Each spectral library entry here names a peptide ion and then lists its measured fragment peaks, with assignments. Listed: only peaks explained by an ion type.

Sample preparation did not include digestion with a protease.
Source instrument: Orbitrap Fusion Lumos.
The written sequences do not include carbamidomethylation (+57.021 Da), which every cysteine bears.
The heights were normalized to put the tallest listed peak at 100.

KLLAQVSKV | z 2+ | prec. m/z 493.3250
BEGIN PEAKS
[118.086, 7] = y1
[242.186, 7] = b2
[246.180, 13] = y2
[333.212, 12] = y3
[355.269, 6] = b3
[432.279, 8] = y4
[554.364, 8] = b5
[631.379, 21] = y6
[653.431, 16] = b6
[740.466, 25] = b7
[744.459, 59] = y7
[857.543, 41] = y8
[985.637, 100] = precursor
END PEAKS
Est. probability: 99%

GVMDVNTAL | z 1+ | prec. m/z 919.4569
BEGIN PEAKS
[104.053, 18] = M immonium
[129.102, 33] = a2
[157.097, 31] = b2
[269.123, 18] = internal-NTA-18
[287.134, 10] = internal-NTA
[288.136, 16] = b3
[297.155, 10] = internal-VNT-18
[315.165, 13] = internal-VNT
[329.144, 12] = internal-DVN
[346.142, 33] = internal-VMD
[385.152, 13] = b4-18
[400.217, 15] = y4-18
[401.201, 10] = y4-17
[403.163, 100] = b4
[430.192, 8] = internal-DVNT
[460.184, 11] = internal-MDVN
[474.235, 27] = a5
[502.231, 26] = b5
[599.248, 9] = b6-17
[699.311, 8] = b7-18
[700.296, 7] = b7-17
[770.348, 7] = b8-18
END PEAKS
Est. probability: 98%

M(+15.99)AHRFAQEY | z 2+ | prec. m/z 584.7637
BEGIN PEAKS
[101.071, 3] = Q immonium
[102.055, 3] = E immonium
[110.071, 5] = H immonium
[120.081, 2] = F immonium
[136.075, 10] = Y immonium
[182.081, 18] = y1
[191.084, 9] = a2
[219.079, 3] = b2
[258.107, 4] = internal-QE
[293.112, 23] = y2-18
[311.123, 3] = y2
[356.136, 4] = b3
[421.169, 4] = y3-18
[439.181, 2] = y3
[448.237, 3] = b4-64
[512.239, 9] = b4
[575.754, 5] = precursor-18^2+
[595.309, 2] = b5-64
[631.310, 4] = a5
[659.307, 10] = b5
[666.345, 9] = b6-64
[702.346, 12] = a6
[730.344, 36] = b6
[794.403, 28] = b7-64
[796.358, 3] = y6-17
[813.386, 20] = y6
[830.408, 24] = a7
[841.375, 2] = b7-17
[858.402, 82] = b7
[923.442, 32] = b8-64
[933.425, 14] = y7-17
[950.446, 50] = y7
[959.451, 16] = a8
[970.416, 11] = b8-17
[987.446, 77] = b8
[1021.484, 12] = y8
[1168.516, 100] = precursor
END PEAKS
Est. probability: 99%